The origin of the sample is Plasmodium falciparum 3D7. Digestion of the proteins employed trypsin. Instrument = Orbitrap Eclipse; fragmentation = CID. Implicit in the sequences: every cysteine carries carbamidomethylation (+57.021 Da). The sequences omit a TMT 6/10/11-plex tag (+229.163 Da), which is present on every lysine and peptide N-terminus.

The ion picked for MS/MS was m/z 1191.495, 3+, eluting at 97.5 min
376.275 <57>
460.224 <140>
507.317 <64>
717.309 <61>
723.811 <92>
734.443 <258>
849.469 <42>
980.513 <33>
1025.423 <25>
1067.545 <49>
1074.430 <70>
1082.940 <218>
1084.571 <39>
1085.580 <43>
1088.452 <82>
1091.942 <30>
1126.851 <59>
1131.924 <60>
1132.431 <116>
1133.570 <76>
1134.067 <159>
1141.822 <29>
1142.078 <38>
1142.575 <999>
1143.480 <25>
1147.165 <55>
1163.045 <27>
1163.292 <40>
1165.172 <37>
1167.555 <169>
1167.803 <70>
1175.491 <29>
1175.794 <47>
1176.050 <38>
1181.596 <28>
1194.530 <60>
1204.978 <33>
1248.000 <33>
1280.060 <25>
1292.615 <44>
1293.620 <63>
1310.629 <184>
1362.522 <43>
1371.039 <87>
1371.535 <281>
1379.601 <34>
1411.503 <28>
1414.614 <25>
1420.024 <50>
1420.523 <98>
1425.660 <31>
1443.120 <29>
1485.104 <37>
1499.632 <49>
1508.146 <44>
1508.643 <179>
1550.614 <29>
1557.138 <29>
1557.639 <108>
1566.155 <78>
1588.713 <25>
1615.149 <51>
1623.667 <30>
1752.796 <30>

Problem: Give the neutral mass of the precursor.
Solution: The m/z less the proton mass (1.00728), all multiplied by 3, is 3571.463 Da.

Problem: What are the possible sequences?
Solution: DDMGS[+79.9663]NQESRDYNYYDENSMDNIMK - very likely, 95%

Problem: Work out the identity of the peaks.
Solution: y1 = 376.28; y2 = 507.32; y4 = 734.44; y5 = 849.47; y6 = 980.51; y7 = 1067.55; y8 = 1181.60; y9 = 1310.63; y10 = 1425.66; y11 = 1588.71; y20(2+) = 1379.60; y23(2+) = 1557.14; b2 = 460.22; b15(2+) = 1074.43; b16(2+) = 1131.92; b20(2+) = 1362.52; b21(2+) = 1420.02; y9-H2O = 1292.62; y9-NH3 = 1293.62; y23-H3PO4(2+) = 1508.15; b5-H3PO4 = 717.31; b8-H3PO4 = 1088.45; b9-H3PO4 = 1175.49; b11-H3PO4(2+) = 723.81; b15-H3PO4(2+) = 1025.42; b16-H3PO4(2+) = 1082.94; b19-H3PO4(2+) = 1248.00; b21-H3PO4(2+) = 1371.04; b21-NH3(2+) = 1411.50; b16(2+) M+1 = 1132.43; b21(2+) M+1 = 1420.52